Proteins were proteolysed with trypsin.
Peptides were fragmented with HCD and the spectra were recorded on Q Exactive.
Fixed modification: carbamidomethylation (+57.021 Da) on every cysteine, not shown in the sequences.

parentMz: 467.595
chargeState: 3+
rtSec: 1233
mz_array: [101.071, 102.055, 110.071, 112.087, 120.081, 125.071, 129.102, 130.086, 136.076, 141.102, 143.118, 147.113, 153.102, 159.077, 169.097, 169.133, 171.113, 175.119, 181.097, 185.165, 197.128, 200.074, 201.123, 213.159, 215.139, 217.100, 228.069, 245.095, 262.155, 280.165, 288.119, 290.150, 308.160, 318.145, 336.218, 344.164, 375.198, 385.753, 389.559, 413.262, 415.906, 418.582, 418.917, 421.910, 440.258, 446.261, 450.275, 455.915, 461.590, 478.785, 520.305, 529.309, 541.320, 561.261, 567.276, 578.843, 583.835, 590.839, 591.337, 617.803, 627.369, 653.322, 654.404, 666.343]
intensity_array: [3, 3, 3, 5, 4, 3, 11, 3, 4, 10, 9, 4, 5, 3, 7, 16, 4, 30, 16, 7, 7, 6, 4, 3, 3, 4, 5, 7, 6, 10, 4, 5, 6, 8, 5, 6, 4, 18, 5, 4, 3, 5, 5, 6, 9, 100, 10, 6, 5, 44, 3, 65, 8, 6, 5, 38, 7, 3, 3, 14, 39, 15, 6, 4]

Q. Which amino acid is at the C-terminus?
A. Arginine, symbol R.

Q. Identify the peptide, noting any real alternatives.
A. M(+15.99)PVTGEVLQVRR [99%]

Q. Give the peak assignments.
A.
  101.071 immonium Q
  102.055 immonium E
  112.087 immonium R-NH3
  159.077 internal-TG
  169.133 internal-PV-CO
  175.119 y(1)
  181.097 b(2)-CH4SO
  185.165 internal-VL-CO
  197.128 internal-PV
  201.123 internal-VT
  213.159 internal-VL
  217.100 a(2)
  245.095 b(2)
  280.165 b(3)-CH4SO
  288.119 internal-TGE
  336.218 y(5) 2+
  344.164 b(3)
  385.753 y(6) 2+
  413.262 y(3)-NH3
  418.582 y(11) 3+
  418.917 y(11) 3+ M+1
  446.261 precursor-CH4SO 3+
  450.275 y(7) 2+
  461.590 precursor-H2O 3+
  478.785 y(8) 2+
  520.305 y(9)-H2O 2+
  529.309 y(9) 2+
  541.320 y(4)-NH3
  567.276 b(6)-CH4SO
  578.843 y(10) 2+
  627.369 y(11) 2+
  654.404 y(5)-NH3
  666.343 b(7)-CH4SO